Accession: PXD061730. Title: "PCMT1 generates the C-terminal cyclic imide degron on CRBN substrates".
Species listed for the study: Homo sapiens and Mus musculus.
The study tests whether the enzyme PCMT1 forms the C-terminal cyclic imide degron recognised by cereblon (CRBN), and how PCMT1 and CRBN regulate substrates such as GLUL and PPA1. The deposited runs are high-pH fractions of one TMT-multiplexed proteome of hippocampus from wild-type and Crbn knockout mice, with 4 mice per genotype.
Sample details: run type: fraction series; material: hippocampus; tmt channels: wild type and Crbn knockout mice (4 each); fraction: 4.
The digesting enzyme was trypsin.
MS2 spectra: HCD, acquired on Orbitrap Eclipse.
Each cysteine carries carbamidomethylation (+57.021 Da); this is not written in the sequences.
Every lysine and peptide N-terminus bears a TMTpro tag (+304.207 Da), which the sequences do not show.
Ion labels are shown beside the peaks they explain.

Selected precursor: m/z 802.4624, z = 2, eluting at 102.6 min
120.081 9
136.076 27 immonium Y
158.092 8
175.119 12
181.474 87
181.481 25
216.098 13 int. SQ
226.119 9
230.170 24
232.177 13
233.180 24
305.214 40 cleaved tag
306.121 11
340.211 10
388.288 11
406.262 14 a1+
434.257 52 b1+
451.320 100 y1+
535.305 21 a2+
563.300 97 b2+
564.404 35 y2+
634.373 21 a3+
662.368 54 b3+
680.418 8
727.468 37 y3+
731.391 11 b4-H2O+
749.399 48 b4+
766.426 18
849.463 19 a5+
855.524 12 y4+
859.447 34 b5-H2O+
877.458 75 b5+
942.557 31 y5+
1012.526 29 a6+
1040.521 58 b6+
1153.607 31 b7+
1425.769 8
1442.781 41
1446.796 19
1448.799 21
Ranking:
- EEVSQYLK (prob. 99%)
Mods: only the fixed ones
Calculated monoisotopic mass: 1602.9114 Da
Precursor mass error: -0.7 ppm
Backbone bonds with an ion: 7 of 7
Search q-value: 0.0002
From protein: Putative peptidyl-tRNA hydrolase PTRHD1 (Ptrhd1, D3Z4S3)
Protein positions: 127-134